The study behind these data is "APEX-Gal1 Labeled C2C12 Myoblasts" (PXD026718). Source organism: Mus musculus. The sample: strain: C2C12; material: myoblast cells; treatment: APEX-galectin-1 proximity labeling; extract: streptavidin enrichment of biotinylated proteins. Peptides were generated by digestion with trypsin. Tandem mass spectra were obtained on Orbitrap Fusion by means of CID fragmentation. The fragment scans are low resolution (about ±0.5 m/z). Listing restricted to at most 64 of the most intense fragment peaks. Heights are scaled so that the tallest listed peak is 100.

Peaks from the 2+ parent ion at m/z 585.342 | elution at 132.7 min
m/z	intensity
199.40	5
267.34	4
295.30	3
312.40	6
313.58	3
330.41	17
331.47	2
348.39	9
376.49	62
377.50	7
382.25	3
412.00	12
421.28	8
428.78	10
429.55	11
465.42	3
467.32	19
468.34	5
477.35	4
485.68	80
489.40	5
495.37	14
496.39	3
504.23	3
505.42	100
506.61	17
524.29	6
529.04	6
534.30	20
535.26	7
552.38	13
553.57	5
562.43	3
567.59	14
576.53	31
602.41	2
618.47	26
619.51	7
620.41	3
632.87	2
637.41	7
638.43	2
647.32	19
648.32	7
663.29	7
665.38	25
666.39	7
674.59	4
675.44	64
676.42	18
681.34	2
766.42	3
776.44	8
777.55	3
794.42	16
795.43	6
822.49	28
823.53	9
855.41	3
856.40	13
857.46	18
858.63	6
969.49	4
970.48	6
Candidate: LSFFGLEK[TMT6plex]
Confidence in the match: almost certain
Mods: a TMT 6/10/11-plex tag on K8; Elemental formula: C54[13C]4H89N10[15N]O14; Monoisotopic mass: 1168.6695 Da; Matched intensity: 78%; Backbone bonds with an ion: 6 of 7; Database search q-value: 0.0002; Observed mass: 1168.669 Da; Stretches of unproven order: L1-S2
What each peak is:
376.49,y1
505.42,y2
618.47,y3
675.44,y4
822.49,y5
412.00,y5^2+
485.68,y6^2+
348.39,b3
495.37,b4
552.38,b5
665.38,b6
794.42,b7
330.41,b3-H2O
477.35,b4-H2O
534.30,b5-H2O
647.32,b6-H2O
776.44,b7-H2O
467.32,a4
576.53,precursor-H2O^2+
377.50,y1 M+1
496.39,b4 M+1
506.61,y2 M+1
535.26,b5-H2O M+1
553.57,b5 M+1
619.51,y3 M+1
648.32,b6-H2O M+1
666.39,b6 M+1
676.42,y4 M+1
777.55,b7-H2O M+1
795.43,b7 M+1
823.53,y5 M+1